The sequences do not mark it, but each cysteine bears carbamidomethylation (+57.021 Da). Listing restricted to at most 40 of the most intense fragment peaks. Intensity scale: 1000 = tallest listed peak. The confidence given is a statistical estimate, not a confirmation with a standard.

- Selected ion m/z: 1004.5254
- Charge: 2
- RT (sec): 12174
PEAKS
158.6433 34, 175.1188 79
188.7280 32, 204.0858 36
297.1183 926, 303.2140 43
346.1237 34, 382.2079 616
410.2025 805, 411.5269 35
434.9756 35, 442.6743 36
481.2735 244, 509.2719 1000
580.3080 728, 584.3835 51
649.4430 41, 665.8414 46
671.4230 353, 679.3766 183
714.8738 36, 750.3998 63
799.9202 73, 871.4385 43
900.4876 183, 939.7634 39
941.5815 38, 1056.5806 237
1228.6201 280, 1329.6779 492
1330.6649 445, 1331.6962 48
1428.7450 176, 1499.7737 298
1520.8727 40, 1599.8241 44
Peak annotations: 175.1188 is y1 +R | 303.2140 is y2 +K | 584.3835 is y5 +PAL | 671.4230 is y6 +S | 900.4876 is y8 +ND | 1056.5806 is y10 +GV | 1228.6201 is y12 +GD | 1329.6779 is y13 +T | 1428.7450 is y14 +V | 714.8738 is y14²⁺ | 1499.7737 is y15 +A | 750.3998 is y15²⁺ | 799.9202 is y16²⁺ +V | 297.1183 is b3 +[Gln->pyro-Glu]-QGQ | 410.2025 is b4 +I | 509.2719 is b5 +V | 580.3080 is b6 +A | 679.3766 is b7 +V | 382.2079 is a4 | 481.2735 is a5
Candidate sequences:
- [Gln->pyro-Glu]-QGQIVAVTGDGVNDSPALKR 0.99
Precursor mass error: -1.1 ppm
Cleavages seen: 12 of 19
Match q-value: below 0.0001
From protein: Sodium/potassium-transporting ATPase subunit alpha (TRIADDRAFT_63163, B3RIH3)
Neutral mass: 2007.036 Da

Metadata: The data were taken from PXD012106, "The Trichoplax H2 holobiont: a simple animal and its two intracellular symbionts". The biological material was derived from Trichoplax sp. H2. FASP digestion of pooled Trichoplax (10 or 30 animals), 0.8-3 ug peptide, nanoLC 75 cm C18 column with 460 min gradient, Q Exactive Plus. Conditions of this sample: material: whole animals. The digestion used trypsin. Fragmentation was carried out by HCD.